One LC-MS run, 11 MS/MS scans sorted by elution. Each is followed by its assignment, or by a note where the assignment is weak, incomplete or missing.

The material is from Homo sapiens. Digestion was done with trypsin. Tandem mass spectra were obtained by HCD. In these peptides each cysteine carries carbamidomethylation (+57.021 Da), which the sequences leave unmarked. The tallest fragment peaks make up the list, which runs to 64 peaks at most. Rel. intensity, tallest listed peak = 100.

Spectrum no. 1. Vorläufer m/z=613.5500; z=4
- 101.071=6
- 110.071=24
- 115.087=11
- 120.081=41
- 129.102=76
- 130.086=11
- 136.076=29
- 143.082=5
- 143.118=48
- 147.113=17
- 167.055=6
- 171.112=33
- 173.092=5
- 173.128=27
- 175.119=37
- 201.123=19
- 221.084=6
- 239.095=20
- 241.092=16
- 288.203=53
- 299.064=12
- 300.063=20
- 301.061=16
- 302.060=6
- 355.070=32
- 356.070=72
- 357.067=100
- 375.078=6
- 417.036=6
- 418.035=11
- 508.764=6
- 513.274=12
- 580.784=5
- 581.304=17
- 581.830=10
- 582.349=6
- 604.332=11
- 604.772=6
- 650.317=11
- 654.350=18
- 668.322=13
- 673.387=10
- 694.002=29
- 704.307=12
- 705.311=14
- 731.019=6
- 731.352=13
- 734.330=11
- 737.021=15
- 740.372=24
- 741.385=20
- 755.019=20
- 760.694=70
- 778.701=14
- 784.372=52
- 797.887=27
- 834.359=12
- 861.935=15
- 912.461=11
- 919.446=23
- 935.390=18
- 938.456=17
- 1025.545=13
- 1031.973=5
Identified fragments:
Q immonium 101.071
H immonium 110.071
a2 143.118
b2 171.112
y1 175.119
internal-LRDQ 513.274
y10²⁺ 654.350
y17³⁺ 694.002
y18³⁺ 737.021
y12²⁺ 740.372
y19³⁺ 760.694
y20³⁺ 784.372
y13²⁺ 797.887
y14²⁺ 861.935
y15²⁺ 919.446
Candidate peptides:
* VAAENQDKDGDQNLRDQIQHR isolated at M+1	fairly high, 90%

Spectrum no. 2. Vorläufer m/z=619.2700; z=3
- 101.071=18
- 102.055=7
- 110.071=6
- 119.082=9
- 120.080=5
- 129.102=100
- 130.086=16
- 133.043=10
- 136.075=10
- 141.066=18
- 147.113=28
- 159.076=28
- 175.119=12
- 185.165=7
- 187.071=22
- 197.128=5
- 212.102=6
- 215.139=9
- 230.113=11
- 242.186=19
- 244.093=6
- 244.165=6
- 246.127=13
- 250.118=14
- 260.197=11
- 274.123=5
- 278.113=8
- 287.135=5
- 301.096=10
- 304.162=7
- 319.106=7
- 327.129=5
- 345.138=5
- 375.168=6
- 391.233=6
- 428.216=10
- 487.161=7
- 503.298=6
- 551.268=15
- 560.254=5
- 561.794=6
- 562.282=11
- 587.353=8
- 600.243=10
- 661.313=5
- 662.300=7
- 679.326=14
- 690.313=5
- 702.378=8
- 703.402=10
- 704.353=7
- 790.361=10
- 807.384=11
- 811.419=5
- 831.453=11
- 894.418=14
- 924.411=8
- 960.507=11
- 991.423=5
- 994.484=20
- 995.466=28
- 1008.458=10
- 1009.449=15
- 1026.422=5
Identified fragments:
Q immonium 101.071
E immonium 102.055
y1-H2O 129.102
y1-NH3 130.086
C(cam) immonium 133.043
y1 147.113
a2 159.076
b2 187.071
y2-H2O 242.186
b3 244.093
y2 260.197
internal-GTC-H2O 301.096
internal-GTC 319.106
b4-H2O 327.129
b4 345.138
internal-TCI 375.168
y3 391.233
b5-H2O 487.161
y4 551.268
y9-H2O²⁺ 560.254
b6-H2O 600.243
y5-NH3 662.300
y5 679.326
y6-NH3 790.361
y6 807.384
y7 894.418
y8 1009.449
Candidate peptides:
* GEGTCITQN(deam)SQQCMLK	low, 60%
* GEGTCITQ(deam)NSQQCMLK	very low, 35%
The fragments leave the site open.

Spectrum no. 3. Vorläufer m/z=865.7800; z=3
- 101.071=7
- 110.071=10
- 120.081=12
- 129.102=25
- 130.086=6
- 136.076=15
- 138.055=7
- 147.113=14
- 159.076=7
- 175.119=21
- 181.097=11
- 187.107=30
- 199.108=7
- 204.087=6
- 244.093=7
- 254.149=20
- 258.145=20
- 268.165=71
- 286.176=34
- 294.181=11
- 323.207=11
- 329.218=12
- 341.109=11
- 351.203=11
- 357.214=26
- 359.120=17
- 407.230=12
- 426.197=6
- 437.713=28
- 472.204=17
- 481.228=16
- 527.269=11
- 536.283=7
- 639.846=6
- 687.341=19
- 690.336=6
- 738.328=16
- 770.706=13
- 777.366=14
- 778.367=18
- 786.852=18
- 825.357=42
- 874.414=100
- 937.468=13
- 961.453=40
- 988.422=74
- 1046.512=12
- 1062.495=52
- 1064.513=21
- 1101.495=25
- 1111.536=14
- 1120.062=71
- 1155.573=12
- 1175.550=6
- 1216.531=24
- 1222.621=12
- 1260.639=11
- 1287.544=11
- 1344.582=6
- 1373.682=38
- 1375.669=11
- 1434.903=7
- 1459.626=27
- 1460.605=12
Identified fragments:
Q immonium 101.071
H immonium 110.071
Y immonium 136.076
internal-TG 159.076
y1 175.119
internal-PT-H2O 181.097
b2 187.107
internal-PT 199.108
internal-GPV 254.149
internal-SVA 258.145
b3-H2O 268.165
b3 286.176
a4 329.218
internal-PGPV 351.203
b4 357.214
y7²⁺ 437.713
y8²⁺ 481.228
y4 527.269
internal-PGPVGQ 536.283
y12²⁺ 687.341
y5 690.336
y6 777.366
y7 874.414
y8 961.453
y9 1062.495
y22-NH3²⁺ 1111.536
y22²⁺ 1120.062
y23²⁺ 1155.573
y12 1373.682
Candidate peptides:
* VSVAPGPVGQTTGAPTITSPSYSQHR	fairly high, 90%

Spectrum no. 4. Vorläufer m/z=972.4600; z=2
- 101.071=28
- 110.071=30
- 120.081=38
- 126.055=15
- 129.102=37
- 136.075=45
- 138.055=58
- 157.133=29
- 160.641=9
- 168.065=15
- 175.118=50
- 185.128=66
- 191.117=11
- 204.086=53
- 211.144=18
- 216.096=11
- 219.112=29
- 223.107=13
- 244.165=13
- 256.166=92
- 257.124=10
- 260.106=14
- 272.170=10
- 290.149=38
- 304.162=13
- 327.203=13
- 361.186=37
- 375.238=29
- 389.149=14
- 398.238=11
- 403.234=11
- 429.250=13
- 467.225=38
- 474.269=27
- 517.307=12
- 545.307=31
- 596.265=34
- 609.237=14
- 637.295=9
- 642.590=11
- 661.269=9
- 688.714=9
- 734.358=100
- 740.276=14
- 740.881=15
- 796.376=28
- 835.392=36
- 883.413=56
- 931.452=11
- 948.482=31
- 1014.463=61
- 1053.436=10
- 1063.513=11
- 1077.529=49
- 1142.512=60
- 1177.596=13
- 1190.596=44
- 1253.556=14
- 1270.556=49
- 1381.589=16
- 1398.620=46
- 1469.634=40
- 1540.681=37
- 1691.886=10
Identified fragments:
Q immonium 101.071
F immonium 120.081
Y immonium 136.075
a2 157.133
y1 175.118
b2 185.128
internal-AF-CO 191.117
internal-AF 219.112
b3 256.166
internal-QQ 257.124
internal-QM 260.106
internal-AFA 290.149
y2 304.162
internal-AFAA 361.186
a4 375.238
b4 403.234
y3 467.225
b5 474.269
b6 545.307
y4 596.265
y6 796.376
y14-H2O²⁺ 835.392
y7 883.413
y8 1014.463
y9 1142.512
y10-NH3 1253.556
y10 1270.556
y11-NH3 1381.589
y11 1398.620
y13 1540.681
Candidate peptides:
* ALAFAAQQQMSSIEYER isolated at M+1	fairly high, 90%

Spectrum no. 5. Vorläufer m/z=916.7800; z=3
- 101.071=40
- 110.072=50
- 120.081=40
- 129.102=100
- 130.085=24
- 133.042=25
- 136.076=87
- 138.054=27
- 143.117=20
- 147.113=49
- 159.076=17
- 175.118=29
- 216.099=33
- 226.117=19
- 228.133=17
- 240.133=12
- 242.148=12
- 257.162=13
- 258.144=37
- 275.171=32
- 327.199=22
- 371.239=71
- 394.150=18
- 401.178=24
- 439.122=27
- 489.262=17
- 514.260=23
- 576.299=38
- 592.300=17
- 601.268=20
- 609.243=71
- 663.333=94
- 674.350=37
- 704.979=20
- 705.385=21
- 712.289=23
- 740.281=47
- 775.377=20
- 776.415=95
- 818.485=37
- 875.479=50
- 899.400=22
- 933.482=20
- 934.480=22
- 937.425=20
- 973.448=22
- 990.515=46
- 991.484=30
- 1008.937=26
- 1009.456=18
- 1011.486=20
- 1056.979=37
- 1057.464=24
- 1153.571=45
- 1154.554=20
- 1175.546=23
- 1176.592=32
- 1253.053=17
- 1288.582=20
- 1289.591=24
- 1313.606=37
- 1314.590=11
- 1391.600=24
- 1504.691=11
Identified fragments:
Q immonium 101.071
F immonium 120.081
y1-H2O 129.102
y1-NH3 130.085
C(cam) immonium 133.042
Y immonium 136.076
y1 147.113
y2-H2O 257.162
y2-NH3 258.144
y2 275.171
y4 489.262
y5 576.299
b5 592.300
y6 663.333
b6 705.385
y7 776.415
b7 818.485
y8 875.479
y16-NH3²⁺ 899.400
y9 990.515
y10 1153.571
y11 1313.606
Candidate peptides:
* KFTSQLLDQGTSQCYDVLSSDVQK isolated at M+1	fairly high, 90%

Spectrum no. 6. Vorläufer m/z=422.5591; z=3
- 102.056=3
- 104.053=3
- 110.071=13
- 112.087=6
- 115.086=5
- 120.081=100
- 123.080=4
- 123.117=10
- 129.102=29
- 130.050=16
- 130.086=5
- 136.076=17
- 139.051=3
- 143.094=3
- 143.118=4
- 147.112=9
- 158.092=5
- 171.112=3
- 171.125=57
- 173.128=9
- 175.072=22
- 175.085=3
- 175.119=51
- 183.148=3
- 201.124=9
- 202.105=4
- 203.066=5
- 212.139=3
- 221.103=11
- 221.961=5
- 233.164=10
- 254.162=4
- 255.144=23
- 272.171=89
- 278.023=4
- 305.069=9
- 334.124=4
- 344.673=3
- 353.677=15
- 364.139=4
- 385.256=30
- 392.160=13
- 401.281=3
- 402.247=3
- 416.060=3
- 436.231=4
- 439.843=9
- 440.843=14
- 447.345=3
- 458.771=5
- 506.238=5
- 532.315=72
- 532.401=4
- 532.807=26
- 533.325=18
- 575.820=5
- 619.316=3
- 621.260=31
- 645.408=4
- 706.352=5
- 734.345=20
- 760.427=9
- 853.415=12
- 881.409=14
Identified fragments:
R-NH3 immonium 112.087
F immonium 120.081
y1-NH3 158.092
a2 175.072
y1 175.119
b2 203.066
y2-H2O 254.162
y2-NH3 255.144
y2 272.171
y3 385.256
y7²⁺ 458.771
b4 506.238
y9²⁺ 575.820
b5 621.260
y5 645.408
a6 706.352
b6 734.345
y6 760.427
a7 853.415
b7 881.409
Candidate peptides:
* DSFRDLFIPR	high, 99%

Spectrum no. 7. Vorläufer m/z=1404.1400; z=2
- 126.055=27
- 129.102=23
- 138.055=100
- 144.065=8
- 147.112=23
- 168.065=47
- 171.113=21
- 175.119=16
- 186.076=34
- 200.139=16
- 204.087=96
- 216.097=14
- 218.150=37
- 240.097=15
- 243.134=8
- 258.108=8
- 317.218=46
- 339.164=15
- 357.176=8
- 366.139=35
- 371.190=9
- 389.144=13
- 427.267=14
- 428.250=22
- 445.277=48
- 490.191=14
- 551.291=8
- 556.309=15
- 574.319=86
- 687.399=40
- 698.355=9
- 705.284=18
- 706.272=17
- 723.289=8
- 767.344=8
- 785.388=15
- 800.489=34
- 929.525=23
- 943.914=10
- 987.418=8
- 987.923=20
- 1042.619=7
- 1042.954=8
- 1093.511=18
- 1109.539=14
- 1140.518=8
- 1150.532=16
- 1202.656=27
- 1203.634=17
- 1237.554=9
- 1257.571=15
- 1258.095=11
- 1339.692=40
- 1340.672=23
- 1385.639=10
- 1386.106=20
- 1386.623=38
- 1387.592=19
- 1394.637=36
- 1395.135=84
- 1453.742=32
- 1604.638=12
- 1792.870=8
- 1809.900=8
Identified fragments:
y1-H2O 129.102
y1 147.112
internal-VA 171.113
y2-H2O 200.139
internal-NT 216.097
y2 218.150
internal-EQ-H2O 240.097
internal-LE 243.134
internal-EQ 258.108
y3 317.218
internal-QN(deam)L 357.176
internal-IEQ 371.190
b3-H2O 389.144
y4-H2O 427.267
y4-NH3 428.250
y4 445.277
b4-H2O 490.191
y5-H2O 556.309
y5 574.319
y6 687.399
b6-H2O 705.284
b6-NH3 706.272
b6 723.289
y7 800.489
y8 929.525
y9 1042.619
y18²⁺ 1093.511
y19²⁺ 1150.532
y10 1202.656
y21²⁺ 1258.095
y11 1339.692
precursor-H2O²⁺ 1395.135
y12 1453.742
y15-NH3 1792.870
y15 1809.900
Candidate peptides:
* EYNTNTCDQN(deam)LNHCLELIEQVAK	low, 45%
* EYNTNTCDQ(deam)NLNHCLELIEQVAK	low, 40%
* EYNTNTCDQNLNHCLELIEQVAK isolated at M+1	very low, 5%

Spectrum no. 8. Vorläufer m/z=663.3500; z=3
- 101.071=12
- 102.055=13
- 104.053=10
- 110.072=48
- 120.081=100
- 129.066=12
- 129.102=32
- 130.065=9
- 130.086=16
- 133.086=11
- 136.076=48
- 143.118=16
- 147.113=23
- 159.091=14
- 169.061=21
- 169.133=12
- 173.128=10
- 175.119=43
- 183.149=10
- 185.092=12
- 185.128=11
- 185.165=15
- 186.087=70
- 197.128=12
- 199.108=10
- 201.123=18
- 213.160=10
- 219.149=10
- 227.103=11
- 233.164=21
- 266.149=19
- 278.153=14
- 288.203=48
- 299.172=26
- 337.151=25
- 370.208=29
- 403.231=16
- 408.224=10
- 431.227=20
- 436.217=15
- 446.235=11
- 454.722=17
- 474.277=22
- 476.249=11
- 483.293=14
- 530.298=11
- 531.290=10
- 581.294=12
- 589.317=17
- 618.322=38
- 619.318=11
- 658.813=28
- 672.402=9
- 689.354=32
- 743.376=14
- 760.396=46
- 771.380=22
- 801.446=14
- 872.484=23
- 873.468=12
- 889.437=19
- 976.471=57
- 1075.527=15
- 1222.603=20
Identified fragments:
Q immonium 101.071
E immonium 102.055
F immonium 120.081
b2-NH3 169.061
y1 175.119
internal-PS 185.092
internal-IA 185.128
b2 186.087
y4²⁺ 266.149
y2 288.203
b3 299.172
b4 370.208
y3 403.231
internal-PSVF 431.227
y8-H2O²⁺ 436.217
b5 483.293
internal-PSVFV 530.298
y4 531.290
y5 618.322
y6 689.354
y7-NH3 743.376
y7 760.396
y8 889.437
y9 976.471
y11 1222.603
Candidate peptides:
* GQIAIPSVFVSEAASQDLR	high, 99%

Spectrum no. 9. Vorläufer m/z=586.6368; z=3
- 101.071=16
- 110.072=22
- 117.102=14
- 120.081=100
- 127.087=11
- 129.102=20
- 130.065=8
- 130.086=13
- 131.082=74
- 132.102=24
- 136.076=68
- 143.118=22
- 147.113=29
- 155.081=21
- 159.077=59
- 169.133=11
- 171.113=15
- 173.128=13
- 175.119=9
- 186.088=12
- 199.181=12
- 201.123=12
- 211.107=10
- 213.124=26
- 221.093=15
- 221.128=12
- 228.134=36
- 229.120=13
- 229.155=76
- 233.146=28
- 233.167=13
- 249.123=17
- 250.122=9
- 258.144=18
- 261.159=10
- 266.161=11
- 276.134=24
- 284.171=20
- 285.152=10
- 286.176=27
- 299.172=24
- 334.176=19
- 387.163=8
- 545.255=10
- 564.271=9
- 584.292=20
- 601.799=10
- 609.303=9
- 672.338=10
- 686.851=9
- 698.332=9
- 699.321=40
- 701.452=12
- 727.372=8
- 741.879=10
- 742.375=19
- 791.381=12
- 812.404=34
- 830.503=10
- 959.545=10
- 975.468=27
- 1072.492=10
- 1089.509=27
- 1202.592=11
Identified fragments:
Q immonium 101.071
H immonium 110.072
y1-H2O 129.102
y1-NH3 130.086
a2 131.082
Y immonium 136.076
y1 147.113
b2 159.077
b3 258.144
y2-H2O 266.161
y2 284.171
internal-AVQ 299.172
y8²⁺ 545.255
y4 584.292
y9²⁺ 601.799
y11²⁺ 686.851
y5 699.321
y12-NH3²⁺ 742.375
y6 812.404
y7 975.468
y8-NH3 1072.492
y8 1089.509
y9 1202.592
Candidate peptides:
* SAVQGLLNYIN(deam)NWHK	fairly high, 95%

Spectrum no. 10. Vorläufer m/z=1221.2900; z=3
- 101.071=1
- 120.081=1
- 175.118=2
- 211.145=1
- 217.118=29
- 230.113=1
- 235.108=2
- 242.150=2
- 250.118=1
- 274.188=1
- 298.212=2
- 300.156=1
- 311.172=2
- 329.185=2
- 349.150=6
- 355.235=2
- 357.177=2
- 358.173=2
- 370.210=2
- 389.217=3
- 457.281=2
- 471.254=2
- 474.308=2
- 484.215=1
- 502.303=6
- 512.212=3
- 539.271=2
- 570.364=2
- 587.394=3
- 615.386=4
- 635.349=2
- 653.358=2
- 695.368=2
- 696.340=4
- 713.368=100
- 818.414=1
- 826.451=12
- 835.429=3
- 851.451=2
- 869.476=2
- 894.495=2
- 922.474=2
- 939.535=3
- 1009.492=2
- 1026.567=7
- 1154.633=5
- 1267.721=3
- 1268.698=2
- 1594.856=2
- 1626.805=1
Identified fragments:
Q immonium 101.071
F immonium 120.081
y1 175.118
internal-PL 211.145
internal-TQ 230.113
b2 235.108
internal-QL 242.150
y2 274.188
b3 349.150
internal-TQQ 358.173
internal-QQL 370.210
internal-LTQQ 471.254
a4 484.215
b4 512.212
y6-NH3 696.340
y6 713.368
b7-NH3 818.414
y7 826.451
b7 835.429
y15²⁺ 869.476
b8 922.474
y8 939.535
b9 1009.492
y9 1026.567
y10 1154.633
y11 1267.721
Candidate peptides:
* SFNYPLLSSPGDQFEIQ(deam)LTQQLQSLIPNNNVR	very low, 25%
* SFNYPLLSSPGDQ(deam)FEIQLTQQLQSLIPNNNVR	very low, 20%
* SFNYPLLSSPGDQFEIQLTQ(deam)QLQSLIPNNNVR	very low, 15%
* SFNYPLLSSPGDQFEIQLTQQ(deam)LQSLIPNNNVR	very low, 10%
The fragments leave the site open.

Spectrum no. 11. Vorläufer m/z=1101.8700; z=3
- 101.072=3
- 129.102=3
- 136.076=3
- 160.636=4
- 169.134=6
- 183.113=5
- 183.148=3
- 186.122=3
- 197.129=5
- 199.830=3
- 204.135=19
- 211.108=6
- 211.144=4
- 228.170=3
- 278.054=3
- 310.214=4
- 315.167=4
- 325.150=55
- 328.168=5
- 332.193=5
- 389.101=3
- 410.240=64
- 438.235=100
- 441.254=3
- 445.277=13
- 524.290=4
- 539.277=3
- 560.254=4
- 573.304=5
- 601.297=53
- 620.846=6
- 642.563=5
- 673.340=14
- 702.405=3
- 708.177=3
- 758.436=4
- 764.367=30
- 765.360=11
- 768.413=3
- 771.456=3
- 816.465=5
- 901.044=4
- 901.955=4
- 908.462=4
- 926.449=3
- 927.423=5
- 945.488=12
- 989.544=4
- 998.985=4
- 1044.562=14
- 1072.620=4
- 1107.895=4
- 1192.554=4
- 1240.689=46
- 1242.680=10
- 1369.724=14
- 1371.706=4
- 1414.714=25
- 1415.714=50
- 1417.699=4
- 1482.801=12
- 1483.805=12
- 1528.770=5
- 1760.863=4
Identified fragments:
Q immonium 101.072
y1-H2O 129.102
Y immonium 136.076
internal-PV-CO 169.134
y2-H2O 186.122
internal-PV 197.129
y2 204.135
b2-H2O 211.108
a3 315.167
b3-H2O 325.150
y3 332.193
b4-H2O 438.235
y4 445.277
internal-PVVEN 539.277
b5-H2O 601.297
y12²⁺ 620.846
y7 702.405
b6-H2O 764.367
b6-NH3 765.360
y8 816.465
b7-H2O 927.423
y9 945.488
y10 1044.562
y12 1240.689
y13 1369.724
y14 1482.801
y14 M+1 1483.805
Candidate peptides:
* Q(deam)VNIYYYLEDDSMSVIEPVVENSGILQGK	medium, 75%
* QVN(deam)IYYYLEDDSMSVIEPVVENSGILQGK	very low, 15%
The fragments leave the site open.